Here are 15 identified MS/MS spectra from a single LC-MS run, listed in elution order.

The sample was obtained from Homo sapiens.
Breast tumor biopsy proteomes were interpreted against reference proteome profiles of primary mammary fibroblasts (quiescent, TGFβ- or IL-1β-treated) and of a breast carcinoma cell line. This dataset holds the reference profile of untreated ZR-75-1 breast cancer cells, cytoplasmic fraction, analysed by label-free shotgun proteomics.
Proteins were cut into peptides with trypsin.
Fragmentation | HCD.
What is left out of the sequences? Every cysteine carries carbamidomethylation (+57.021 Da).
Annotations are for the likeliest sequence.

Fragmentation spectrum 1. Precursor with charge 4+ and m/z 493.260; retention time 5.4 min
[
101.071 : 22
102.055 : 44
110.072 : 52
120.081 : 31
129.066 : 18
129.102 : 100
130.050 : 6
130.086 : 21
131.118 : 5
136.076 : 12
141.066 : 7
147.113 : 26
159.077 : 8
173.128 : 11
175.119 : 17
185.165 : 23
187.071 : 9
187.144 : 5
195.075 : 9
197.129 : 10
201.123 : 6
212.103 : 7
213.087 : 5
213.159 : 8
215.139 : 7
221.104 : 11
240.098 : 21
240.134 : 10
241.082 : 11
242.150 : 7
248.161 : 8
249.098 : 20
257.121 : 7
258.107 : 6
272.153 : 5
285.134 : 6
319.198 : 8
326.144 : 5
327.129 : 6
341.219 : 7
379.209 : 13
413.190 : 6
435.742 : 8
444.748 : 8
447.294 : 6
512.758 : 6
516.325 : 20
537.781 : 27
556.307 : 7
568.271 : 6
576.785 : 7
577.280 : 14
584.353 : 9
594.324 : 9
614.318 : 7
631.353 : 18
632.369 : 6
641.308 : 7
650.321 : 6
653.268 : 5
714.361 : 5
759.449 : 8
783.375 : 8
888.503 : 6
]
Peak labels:
mz,ion
147.113,y1 +K
516.325,y4 +NRV
631.353,y5 +D
759.449,y6 +K
444.748,y7++ +E
537.781,y9++ +GE
594.324,y10++ +L
242.150,b2 +LQ
379.209,b3 +H
783.375,b6 +FQE
129.102,y1-H2O
130.086,y1-NH3
435.742,y7-H2O++
714.361,y12-NH3++
101.071,immonium Q
102.055,immonium E
110.072,immonium H
120.081,immonium F
Interpretation: LQHFQELGEEKDNRVK (prob. 99%)
Source protein: Golgin subfamily A member 4 (GOLGA4, Q13439); Species: Homo sapiens; Neutral mass: 1969.011 Da

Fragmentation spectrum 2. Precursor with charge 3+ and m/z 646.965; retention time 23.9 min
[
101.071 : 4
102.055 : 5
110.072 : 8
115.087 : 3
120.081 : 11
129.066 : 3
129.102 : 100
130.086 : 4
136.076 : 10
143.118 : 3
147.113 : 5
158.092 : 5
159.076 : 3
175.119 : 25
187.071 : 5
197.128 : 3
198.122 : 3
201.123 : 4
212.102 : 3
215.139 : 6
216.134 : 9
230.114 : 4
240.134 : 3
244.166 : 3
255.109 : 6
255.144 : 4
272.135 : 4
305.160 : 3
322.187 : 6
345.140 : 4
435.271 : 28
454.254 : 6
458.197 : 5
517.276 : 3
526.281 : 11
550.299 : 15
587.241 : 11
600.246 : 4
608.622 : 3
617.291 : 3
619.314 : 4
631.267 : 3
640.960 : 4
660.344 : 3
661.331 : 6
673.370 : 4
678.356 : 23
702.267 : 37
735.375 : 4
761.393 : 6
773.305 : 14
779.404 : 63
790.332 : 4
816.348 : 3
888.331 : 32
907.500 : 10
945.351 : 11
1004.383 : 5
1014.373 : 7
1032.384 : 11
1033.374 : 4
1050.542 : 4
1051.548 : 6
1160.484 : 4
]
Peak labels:
mz,ion
175.119,y1 +R
322.187,y2 +F
435.271,y3 +L
550.299,y4 +D
678.356,y5 +Q
779.404,y6 +T
907.500,y7 +K
454.254,y7++
1051.548,y9 +GS
526.281,y9++
619.314,y11++ +AD
608.622,y16+++
272.135,b2 +DR
458.197,b4 +GE
587.241,b5 +E
702.267,b6 +D
773.305,b7 +A
888.331,b8 +D
945.351,b9 +G
1032.384,b10 +S
1160.484,b11 +K
631.267,b12++ +T
158.092,y1-NH3
305.160,y2-NH3
660.344,y5-H2O
661.331,y5-NH3
761.393,y6-H2O
517.276,y9-H2O++
255.109,b2-NH3
1014.373,b10-H2O
1004.383,a10
640.960,p-H2O+++
159.076,int GE-CO
187.071,int GE
198.122,int SK-H2O
212.102,int TQ-H2O
216.134,int SK
230.114,int TQ
345.140,int TQD
101.071,immonium Q
102.055,immonium E
120.081,immonium F
Interpretation: DRGEEDADGSKTQDLFR (prob. 99%)
Source protein: Eukaryotic translation initiation factor 4 gamma 1 (EIF4G1, Q04637); Species: Homo sapiens; Neutral mass: 1937.873 Da

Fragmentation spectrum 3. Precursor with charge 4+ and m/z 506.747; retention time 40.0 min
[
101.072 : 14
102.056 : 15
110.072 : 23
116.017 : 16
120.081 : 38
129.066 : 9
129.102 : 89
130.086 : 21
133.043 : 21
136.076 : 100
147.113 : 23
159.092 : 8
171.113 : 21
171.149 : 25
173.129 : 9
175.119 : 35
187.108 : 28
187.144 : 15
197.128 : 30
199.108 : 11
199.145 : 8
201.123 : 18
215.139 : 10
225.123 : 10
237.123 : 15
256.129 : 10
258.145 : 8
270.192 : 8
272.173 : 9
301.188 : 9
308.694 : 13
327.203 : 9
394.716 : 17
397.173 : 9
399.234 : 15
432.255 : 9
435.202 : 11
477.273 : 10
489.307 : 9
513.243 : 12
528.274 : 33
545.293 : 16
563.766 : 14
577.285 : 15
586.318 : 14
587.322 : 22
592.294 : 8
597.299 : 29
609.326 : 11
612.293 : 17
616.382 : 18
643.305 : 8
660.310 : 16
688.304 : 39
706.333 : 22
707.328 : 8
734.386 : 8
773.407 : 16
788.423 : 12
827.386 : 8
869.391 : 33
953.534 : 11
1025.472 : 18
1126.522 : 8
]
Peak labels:
mz,ion
175.119,y1 +R
577.285,y4 +CNK
706.333,y5 +E
869.391,y6 +Y
435.202,y6++
1025.472,y8 +GV
513.243,y8++
1126.522,y9 +T
563.766,y9++
612.293,y10++ +P
270.192,b2 +RL
399.234,b3 +E
528.274,b4 +E
688.304,b5 +C
256.129,b4-NH3++
660.310,a5
258.145,int TGV
102.056,immonium E
133.043,immonium C(cam)
136.076,immonium Y
Interpretation: RLEECLPTGVYECNKR (prob. 99%)
Source protein: Histone-lysine N-methyltransferase SETDB1 (SETDB1, Q15047); Species: Homo sapiens; Neutral mass: 2022.959 Da

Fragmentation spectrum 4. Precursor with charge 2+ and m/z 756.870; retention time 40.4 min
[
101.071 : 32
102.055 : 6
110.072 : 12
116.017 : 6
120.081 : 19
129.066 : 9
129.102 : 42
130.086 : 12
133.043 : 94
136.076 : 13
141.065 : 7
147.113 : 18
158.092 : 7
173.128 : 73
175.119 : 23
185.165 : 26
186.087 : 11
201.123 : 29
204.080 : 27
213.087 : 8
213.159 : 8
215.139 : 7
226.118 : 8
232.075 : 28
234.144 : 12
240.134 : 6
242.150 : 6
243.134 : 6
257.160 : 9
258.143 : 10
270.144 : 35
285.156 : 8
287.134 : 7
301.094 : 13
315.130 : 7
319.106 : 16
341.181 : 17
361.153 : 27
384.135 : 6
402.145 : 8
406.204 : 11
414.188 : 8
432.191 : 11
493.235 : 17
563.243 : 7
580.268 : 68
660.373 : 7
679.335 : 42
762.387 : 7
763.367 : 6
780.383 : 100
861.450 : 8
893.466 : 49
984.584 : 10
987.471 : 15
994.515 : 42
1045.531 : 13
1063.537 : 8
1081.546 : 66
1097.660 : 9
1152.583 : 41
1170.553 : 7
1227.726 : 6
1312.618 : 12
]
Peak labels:
mz,ion
175.119,y1 +R
406.204,y4 +GSS
493.235,y5 +S
580.268,y6 +S
679.335,y7 +V
780.383,y8 +T
893.466,y9 +L
994.515,y10 +T
1081.546,y11 +S
1152.583,y12 +A
1312.618,y13 +C
201.123,b2 +SL
361.153,b3 +C
432.191,b4 +A
158.092,y1-NH3
563.243,y6-NH3
1063.537,y11-H2O
173.128,a2
204.080,int CA-CO
215.139,int TL
232.075,int CA
301.094,int CAS-H2O
319.106,int CAS
133.043,immonium C(cam)
Interpretation: SLCASTLTVSSGSSR (prob. 99%)
Source protein: Protein WWC3 (WWC3, Q9ULE0); Species: Homo sapiens; Neutral mass: 1511.725 Da

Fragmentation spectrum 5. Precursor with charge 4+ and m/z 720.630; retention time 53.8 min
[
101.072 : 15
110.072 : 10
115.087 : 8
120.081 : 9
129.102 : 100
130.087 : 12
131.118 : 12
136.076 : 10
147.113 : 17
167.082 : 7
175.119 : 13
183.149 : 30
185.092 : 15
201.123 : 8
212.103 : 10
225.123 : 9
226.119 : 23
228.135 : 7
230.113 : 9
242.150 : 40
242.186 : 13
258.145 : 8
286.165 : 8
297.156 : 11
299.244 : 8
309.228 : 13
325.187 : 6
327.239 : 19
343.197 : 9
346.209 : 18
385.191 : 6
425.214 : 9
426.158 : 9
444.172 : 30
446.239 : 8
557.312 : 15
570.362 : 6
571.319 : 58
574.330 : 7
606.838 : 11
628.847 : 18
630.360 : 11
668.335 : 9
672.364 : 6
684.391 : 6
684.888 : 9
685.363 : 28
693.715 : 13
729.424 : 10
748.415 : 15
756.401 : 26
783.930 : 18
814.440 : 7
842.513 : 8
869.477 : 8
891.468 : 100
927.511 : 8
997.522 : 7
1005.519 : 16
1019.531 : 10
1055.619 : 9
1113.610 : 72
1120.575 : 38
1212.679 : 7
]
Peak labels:
mz,ion
147.113,y1 +K
346.209,y3 +AQ
571.319,y5 +PQ
286.165,y5++
685.363,y6 +N
756.401,y7 +A
869.477,y8 +L
242.186,b2 +LK
570.362,b6
1055.619,b10
684.391,b13++ +PSQ
748.415,b14++ +Q
783.930,b15++ +A
1005.519,b20++
129.102,y1-H2O
130.087,y1-NH3
258.145,y2-NH3
668.335,y6-NH3
212.103,int ASA-H2O
230.113,int ASA
297.156,int QAP
425.214,int QQAP
444.172,int PSGSD
101.072,immonium Q
684.888,b13++ iso1
Interpretation: LKASAVESLRPSQQAPSGSDLANPQAQK picked at isotope +1 (prob. 90%)
Source protein: Envoplakin (EVPL, Q92817); Species: Homo sapiens; Neutral mass: 2878.491 Da (M+1 peak)

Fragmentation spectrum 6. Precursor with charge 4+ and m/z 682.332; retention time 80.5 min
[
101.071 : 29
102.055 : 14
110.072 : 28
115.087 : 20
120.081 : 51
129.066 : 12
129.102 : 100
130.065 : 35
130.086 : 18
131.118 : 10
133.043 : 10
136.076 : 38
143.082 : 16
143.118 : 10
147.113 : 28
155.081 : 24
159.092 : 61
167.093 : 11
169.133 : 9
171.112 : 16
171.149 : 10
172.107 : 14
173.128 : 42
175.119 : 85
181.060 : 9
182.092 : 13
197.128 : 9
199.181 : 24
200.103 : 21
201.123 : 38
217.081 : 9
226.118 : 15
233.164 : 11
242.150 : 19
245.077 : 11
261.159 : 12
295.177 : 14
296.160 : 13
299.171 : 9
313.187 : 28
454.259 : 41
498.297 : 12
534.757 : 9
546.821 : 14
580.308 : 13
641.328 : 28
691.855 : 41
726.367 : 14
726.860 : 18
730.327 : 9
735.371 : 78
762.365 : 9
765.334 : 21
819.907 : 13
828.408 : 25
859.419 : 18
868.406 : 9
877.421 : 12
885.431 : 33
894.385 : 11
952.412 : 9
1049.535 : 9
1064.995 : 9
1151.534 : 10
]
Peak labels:
mz,ion
175.119,y1 +R
454.259,y7++
641.328,y11++
691.855,y12++ +T
735.371,y13++ +S
828.408,y14++ +W
885.431,y15++ +N
1064.995,y19++
200.103,b2 +QA
313.187,b3 +L
726.367,y13-H2O++
726.860,y13-NH3++
182.092,b2-H2O
295.177,b3-H2O
296.160,b3-NH3
580.308,b6-H2O
101.071,a1
172.107,a2
143.118,int LG-CO
171.112,int LG
217.081,int TD
136.076,immonium Y
159.092,immonium W
Interpretation: QALLGDSGSQNWSTGTTDKYGRLDR (prob. 90%)
Source protein: Syntaxin-6 (STX6, O43752); Species: Homo sapiens; Neutral mass: 2725.299 Da

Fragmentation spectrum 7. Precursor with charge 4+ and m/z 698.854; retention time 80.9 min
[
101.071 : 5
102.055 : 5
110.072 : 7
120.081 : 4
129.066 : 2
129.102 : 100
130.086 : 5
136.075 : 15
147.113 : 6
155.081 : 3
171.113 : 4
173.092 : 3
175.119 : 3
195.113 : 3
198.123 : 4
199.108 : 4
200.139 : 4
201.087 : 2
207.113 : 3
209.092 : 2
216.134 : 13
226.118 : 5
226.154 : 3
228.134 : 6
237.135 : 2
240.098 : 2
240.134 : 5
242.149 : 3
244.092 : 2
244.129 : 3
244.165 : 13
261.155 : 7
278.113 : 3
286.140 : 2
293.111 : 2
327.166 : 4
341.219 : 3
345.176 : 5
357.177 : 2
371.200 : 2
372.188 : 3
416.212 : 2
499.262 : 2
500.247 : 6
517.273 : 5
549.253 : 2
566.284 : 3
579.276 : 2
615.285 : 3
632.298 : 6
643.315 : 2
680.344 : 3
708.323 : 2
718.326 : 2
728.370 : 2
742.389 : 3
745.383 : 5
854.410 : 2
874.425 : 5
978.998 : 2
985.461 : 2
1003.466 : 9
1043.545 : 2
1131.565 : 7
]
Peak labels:
mz,ion
147.113,y1 +K
261.155,y2 +N
195.113,y3++ +Q
517.273,y4 +Q
632.298,y5 +D
745.383,y6 +L
874.425,y7 +E
1003.466,y8 +E
1131.565,y9 +K
566.284,y9++
978.998,y16++
216.134,b2 +SK
345.176,b3 +E
173.092,b3++
416.212,b4 +A
579.276,b5 +Y
708.323,b6 +E
129.102,y1-H2O
130.086,y1-NH3
244.129,y2-NH3
371.200,y3-H2O
372.188,y3-NH3
499.262,y4-H2O
500.247,y4-NH3
985.461,y8-H2O
198.123,b2-H2O
199.108,b2-NH3
327.166,b3-H2O
341.219,int INL
357.177,int LDQ
101.071,immonium Q
102.055,immonium E
136.075,immonium Y
Interpretation: SKEAYEKDEQINLLKEELDQQNK (prob. 99%)
Source protein: Golgin subfamily A member 4 (GOLGA4, Q13439); Species: Homo sapiens; Neutral mass: 2791.387 Da

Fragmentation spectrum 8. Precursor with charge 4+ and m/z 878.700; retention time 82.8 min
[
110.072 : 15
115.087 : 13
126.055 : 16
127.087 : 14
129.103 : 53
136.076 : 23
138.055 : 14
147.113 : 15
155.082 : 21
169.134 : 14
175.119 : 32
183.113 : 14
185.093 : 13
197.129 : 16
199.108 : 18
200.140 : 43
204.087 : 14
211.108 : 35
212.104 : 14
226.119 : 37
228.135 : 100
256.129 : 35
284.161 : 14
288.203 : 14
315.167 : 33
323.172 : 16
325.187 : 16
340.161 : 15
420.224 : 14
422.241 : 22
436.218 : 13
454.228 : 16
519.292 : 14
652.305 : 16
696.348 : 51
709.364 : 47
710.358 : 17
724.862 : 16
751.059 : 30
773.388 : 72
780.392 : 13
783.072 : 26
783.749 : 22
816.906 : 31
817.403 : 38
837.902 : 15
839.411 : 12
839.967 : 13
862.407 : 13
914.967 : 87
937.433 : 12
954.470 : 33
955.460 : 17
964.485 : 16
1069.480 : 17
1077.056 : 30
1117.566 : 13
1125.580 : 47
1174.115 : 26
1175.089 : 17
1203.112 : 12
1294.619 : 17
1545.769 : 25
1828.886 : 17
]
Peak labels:
mz,ion
175.119,y1 +R
709.364,y7
780.392,y8 +A
954.470,y10 +SS
1069.480,y11 +D
696.348,y14++ +PPK
724.862,y15++ +G
1545.769,y16 +P
773.388,y16++
816.906,y17++ +S
914.967,y19++ +PV
964.485,y20++ +V
1077.056,y22++ +PQ
1125.580,y23++ +P
1174.115,y24++ +P
783.072,y24+++
228.135,b2 +NL
315.167,b3 +S
937.433,y10-NH3
211.108,b2-NH3
200.140,a2
127.087,int GP-CO
155.082,int GP
169.134,int VP-CO
185.093,int SP
197.129,int VP
199.108,int PT
212.104,int PN
226.119,int PQ
256.129,int PAS
284.161,int PVS
323.172,int PPQ
325.187,int PQV
340.161,int PNQ
420.224,int PPPQ
422.241,int PPQV
454.228,int PTPAS
519.292,int PPPQV
817.403,y17++ iso1
Interpretation: NLSPTPASPNQGPPPQVPVSPGPPKDSSAPGGPPER picked at isotope +1 (prob. 85%)
Source protein: Endoplasmic reticulum junction formation protein lunapark (LNPK, Q9C0E8); Species: Homo sapiens; Neutral mass: 3510.771 Da (M+1 peak)

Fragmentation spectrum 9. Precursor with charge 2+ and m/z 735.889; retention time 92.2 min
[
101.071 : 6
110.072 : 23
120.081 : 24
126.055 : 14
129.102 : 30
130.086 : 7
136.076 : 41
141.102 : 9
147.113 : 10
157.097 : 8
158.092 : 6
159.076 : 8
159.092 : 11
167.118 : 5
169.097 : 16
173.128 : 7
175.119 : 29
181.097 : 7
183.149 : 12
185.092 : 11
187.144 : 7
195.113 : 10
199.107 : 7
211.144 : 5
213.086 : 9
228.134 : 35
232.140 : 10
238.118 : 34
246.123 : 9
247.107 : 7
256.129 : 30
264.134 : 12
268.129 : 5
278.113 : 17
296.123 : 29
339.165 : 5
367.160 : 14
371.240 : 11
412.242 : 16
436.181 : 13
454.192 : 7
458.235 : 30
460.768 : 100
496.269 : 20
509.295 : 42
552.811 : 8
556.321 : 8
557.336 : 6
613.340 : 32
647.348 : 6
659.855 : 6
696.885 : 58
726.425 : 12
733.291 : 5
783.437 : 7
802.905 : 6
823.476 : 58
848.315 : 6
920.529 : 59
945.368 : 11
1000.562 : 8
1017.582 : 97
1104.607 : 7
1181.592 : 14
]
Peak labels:
mz,ion
175.119,y1 +R
371.240,y3 +PV
556.321,y6 +GGA
613.340,y7 +G
726.425,y8 +L
823.476,y9 +P
412.242,y9++
920.529,y10 +P
460.768,y10++
1017.582,y11 +P
509.295,y11++
1104.607,y12 +S
552.811,y12++
296.123,b3 +[Gln->pyro-Glu]-QSP
367.160,b4 +A
454.192,b5 +S
158.092,y1-NH3
1000.562,y11-NH3
278.113,b3-H2O
436.181,b5-H2O
268.129,a3
339.165,a4
141.102,int PA-CO
157.097,int SP-CO
159.076,int AS
167.118,int PP-CO
169.097,int PA
183.149,int PL-CO
185.092,int SP
195.113,int PP
211.144,int PL
228.134,int LGG
238.118,int SPA-H2O
256.129,int SPA
101.071,immonium Q
Interpretation: [Gln->pyro-Glu]-QSPASPPPLGGGAPVR (prob. 99%)
Source protein: Protein scribble homolog (SCRIB, Q14160); Species: Homo sapiens; Neutral mass: 1469.763 Da

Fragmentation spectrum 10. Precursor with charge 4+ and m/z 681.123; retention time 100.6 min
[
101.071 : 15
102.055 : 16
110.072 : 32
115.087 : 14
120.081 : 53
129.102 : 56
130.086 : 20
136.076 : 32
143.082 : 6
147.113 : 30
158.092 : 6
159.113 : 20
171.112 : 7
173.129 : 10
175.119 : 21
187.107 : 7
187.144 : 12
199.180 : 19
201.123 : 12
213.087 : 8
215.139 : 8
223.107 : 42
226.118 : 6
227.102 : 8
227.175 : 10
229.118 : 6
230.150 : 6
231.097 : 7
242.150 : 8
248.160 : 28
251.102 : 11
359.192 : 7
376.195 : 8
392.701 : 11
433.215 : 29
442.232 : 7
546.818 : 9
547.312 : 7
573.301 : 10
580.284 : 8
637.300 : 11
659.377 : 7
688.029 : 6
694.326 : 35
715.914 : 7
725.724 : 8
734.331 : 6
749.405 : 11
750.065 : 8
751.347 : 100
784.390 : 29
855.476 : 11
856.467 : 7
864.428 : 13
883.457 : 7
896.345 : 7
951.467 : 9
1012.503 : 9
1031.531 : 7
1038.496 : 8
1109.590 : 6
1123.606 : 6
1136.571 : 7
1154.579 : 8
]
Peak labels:
mz,ion
147.113,y1 +K
248.160,y2 +T
547.312,y5 +AVE
659.377,y12++
715.914,y13++ +L
855.476,y16++ +AAH
215.139,b2 +TL
573.301,b5 +RDS
784.390,b7 +PN
392.701,b7++
883.457,b8 +V
442.232,b8++
1012.503,b9 +E
1154.579,b11 +AA
1031.531,b19++
688.029,b19+++
725.724,b20+++ +L
1123.606,b21++ +A
749.405,b21+++
129.102,y1-H2O
130.086,y1-NH3
230.150,y2-H2O
359.192,y3-H2O
1109.590,y21-H2O++
1136.571,b11-H2O
187.144,a2
242.150,int GLA
102.055,immonium E
110.072,immonium H
136.076,immonium Y
Interpretation: TLRDSPNVEAAHLARPIYGLAVETK (prob. 99%)
Source protein: Zinc finger transcription factor Trps1 (TRPS1, Q9UHF7); Species: Homo sapiens; Neutral mass: 2720.463 Da

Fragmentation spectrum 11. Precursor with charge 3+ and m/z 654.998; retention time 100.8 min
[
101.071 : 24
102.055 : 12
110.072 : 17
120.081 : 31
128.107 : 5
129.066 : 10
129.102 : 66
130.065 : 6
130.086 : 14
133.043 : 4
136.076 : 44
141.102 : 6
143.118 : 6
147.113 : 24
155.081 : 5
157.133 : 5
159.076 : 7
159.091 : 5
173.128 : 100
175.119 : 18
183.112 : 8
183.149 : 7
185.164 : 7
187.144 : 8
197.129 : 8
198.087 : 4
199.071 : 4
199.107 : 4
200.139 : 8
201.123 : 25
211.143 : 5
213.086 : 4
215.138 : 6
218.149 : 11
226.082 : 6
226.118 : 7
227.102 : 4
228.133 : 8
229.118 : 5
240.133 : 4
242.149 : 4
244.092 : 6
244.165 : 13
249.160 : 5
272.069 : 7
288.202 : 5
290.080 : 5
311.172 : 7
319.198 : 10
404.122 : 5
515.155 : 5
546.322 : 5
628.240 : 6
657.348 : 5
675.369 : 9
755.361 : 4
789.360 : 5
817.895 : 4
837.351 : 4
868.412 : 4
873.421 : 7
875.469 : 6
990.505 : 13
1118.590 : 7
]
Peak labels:
mz,ion
147.113,y1 +K
218.149,y2 +A
319.198,y3 +T
546.322,y5 +NL
675.369,y6 +E
875.469,y8 +TV
990.505,y9 +D
1118.590,y10 +K
817.895,y14++
201.123,b2 +SL
873.421,b15++
129.102,y1-H2O
130.086,y1-NH3
200.139,y2-H2O
657.348,y6-H2O
183.112,b2-H2O
311.172,b3-H2O
173.128,a2
404.122,int CEN
101.071,immonium Q
102.055,immonium E
133.043,immonium C(cam)
Interpretation: SLQCENLKDTVENLTAK (prob. 99%)
Source protein: Sperm-associated antigen 5 (SPAG5, Q96R06); Species: Homo sapiens; Neutral mass: 1961.972 Da

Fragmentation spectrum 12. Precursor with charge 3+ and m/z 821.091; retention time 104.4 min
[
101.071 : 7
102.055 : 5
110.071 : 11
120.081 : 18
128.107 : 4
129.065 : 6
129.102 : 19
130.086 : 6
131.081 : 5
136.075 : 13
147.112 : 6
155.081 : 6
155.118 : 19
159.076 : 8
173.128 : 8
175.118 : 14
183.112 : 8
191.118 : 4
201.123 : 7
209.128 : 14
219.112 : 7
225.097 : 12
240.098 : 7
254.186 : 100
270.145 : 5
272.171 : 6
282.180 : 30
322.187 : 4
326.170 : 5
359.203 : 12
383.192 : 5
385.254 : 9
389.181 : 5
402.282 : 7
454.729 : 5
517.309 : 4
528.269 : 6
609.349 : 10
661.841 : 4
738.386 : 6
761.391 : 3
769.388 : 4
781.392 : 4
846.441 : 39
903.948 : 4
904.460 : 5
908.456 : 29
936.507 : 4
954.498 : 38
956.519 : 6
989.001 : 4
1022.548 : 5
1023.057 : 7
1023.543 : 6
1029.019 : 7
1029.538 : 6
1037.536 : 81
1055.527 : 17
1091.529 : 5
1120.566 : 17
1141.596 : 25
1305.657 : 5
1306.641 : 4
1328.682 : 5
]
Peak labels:
mz,ion
175.118,y1 +R
272.171,y2 +P
385.254,y3 +L
954.498,y8
661.841,y11++ +PRD
903.948,y16++
989.001,y18++ +GL
1037.536,y19++ +P
1305.657,y11-NH3
1029.019,y19-NH3++
383.192,int PGLD
101.071,immonium Q
102.055,immonium E
Interpretation: [Acetyl]-M[Oxidation]VVPGLDGAQIPRDPSQQELPR (prob. 90%)
Source protein: Fatty acid synthase (FASN, P49327); Species: Homo sapiens; Neutral mass: 2460.251 Da

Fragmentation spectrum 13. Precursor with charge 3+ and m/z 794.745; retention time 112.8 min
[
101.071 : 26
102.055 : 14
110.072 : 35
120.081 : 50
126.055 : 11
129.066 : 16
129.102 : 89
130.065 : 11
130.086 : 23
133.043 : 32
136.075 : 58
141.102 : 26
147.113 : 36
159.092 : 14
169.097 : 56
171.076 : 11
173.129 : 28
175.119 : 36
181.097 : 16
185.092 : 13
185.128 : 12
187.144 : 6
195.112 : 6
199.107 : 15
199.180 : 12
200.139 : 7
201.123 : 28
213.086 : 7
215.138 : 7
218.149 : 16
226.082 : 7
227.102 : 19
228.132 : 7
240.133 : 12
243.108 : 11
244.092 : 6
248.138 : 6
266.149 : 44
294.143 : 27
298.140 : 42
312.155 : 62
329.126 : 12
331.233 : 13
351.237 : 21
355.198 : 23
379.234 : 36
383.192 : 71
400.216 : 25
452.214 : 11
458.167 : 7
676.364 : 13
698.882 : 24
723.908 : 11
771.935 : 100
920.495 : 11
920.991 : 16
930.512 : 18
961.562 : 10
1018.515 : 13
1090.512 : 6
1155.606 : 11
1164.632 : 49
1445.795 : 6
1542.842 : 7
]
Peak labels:
mz,ion
147.113,y1 +K
930.512,y8
1164.632,y10 +PH
1445.795,y13 +PAL
1542.842,y14 +P
771.935,y14++
920.495,y17++ +PAE
312.155,b3 +[Gln->pyro-Glu]-QSL
383.192,b4 +A
129.102,y1-H2O
130.086,y1-NH3
294.143,b3-H2O
171.076,a2
355.198,a4
266.149,int PPA
298.140,int PAE
329.126,int ACP
379.234,int PPAL
458.167,int CPAE
101.071,immonium Q
102.055,immonium E
110.072,immonium H
133.043,immonium C(cam)
920.991,y17++ iso1
Interpretation: [Gln->pyro-Glu]-QSLACPAEPPALPHGLEKDQIK (prob. 90%)
Source protein: Protein Shroom2 (SHROOM2, Q13796); Species: Homo sapiens; Neutral mass: 2381.213 Da

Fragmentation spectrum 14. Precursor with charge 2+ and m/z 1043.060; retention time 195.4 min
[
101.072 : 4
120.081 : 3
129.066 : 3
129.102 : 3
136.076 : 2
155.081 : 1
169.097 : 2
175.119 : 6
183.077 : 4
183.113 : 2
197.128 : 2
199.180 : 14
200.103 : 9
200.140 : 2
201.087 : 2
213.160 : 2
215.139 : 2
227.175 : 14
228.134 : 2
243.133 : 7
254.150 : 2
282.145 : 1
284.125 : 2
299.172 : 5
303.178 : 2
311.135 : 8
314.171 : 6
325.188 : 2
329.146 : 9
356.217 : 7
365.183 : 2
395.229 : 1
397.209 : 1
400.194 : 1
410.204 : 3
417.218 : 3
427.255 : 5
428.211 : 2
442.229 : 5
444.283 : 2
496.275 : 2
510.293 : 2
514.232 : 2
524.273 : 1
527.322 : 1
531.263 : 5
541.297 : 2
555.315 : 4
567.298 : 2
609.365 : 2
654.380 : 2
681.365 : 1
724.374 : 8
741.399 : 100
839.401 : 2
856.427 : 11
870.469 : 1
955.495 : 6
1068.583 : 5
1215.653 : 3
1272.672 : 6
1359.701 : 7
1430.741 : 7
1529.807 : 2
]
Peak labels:
mz,ion
175.119,y1 +R
303.178,y2 +Q
417.218,y3 +N
531.263,y4 +N
741.399,y6 +PL
856.427,y7 +D
955.495,y8 +V
1068.583,y9 +L
1215.653,y10 +F
1272.672,y11 +G
1359.701,y12 +S
1430.741,y13 +A
1529.807,y14 +V
227.175,b2 +LL
356.217,b3 +E
427.255,b4 +A
555.315,b5 +Q
654.380,b6 +V
400.194,y3-NH3
514.232,y4-NH3
724.374,y6-NH3
839.401,y7-NH3
199.180,a2
527.322,a5
183.077,int EA-H2O
200.103,int AQ
200.140,int QV-CO
201.087,int EA
213.160,int LV
215.139,int LE-CO
228.134,int QV
243.133,int LE
299.172,int AQV
311.135,int EAQ-H2O
314.171,int LEA
325.188,int PLN
329.146,int EAQ
428.211,int EAQV
442.229,int LEAQ
101.072,immonium Q
120.081,immonium F
Interpretation: LLEAQVASGFLVDPLNNQR picked at isotope +1 (prob. 90%)
Source protein: Epiplakin (EPPK1, P58107); Species: Homo sapiens; Neutral mass: 2084.105 Da (M+1 peak)

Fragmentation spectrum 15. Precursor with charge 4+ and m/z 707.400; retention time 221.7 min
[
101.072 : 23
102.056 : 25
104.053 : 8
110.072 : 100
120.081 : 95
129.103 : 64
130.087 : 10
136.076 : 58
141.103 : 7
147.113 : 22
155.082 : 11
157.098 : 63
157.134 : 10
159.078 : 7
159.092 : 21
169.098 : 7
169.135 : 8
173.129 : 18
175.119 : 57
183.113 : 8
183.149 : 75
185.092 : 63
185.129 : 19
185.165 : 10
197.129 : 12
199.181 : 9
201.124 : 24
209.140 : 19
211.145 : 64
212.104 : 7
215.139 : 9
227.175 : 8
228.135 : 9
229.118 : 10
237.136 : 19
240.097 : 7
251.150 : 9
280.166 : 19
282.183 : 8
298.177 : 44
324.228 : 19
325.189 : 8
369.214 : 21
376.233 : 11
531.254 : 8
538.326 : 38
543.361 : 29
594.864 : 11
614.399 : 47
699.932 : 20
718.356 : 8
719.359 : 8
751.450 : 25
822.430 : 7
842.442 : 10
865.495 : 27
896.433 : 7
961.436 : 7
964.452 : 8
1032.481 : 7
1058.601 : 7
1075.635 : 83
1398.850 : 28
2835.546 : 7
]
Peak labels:
mz,ion
175.119,y1 +R
543.361,y5
614.399,y6 +A
751.450,y7 +H
376.233,y7++
865.495,y8 +N
1075.635,y10 +PL
538.326,y10++
594.864,y11++ +L
1398.850,y13 +PI
699.932,y13++
185.092,b2 +SP
298.177,b3 +L
369.214,b4 +A
1058.601,y10-NH3
280.166,b3-H2O
157.098,a2
157.134,int LA-CO
169.135,int VP-CO
173.129,int TV-CO
183.113,int TV-H2O
183.149,int PL-CO
185.129,int LA
197.129,int VP
199.181,int IL-CO
201.124,int TV
209.140,int HV-CO
211.145,int PL
227.175,int IL
228.135,int LN
237.136,int HV
251.150,int IH
282.183,int PLA
324.228,int PIL
325.189,int PLN
104.053,immonium M
110.072,immonium H
120.081,immonium F
Interpretation: SPLATTVM[Oxidation]DFIHVPILPLNHALLAAR (prob. 90%)
Source protein: Progesterone receptor (PGR, P06401); Species: Homo sapiens; Neutral mass: 2825.571 Da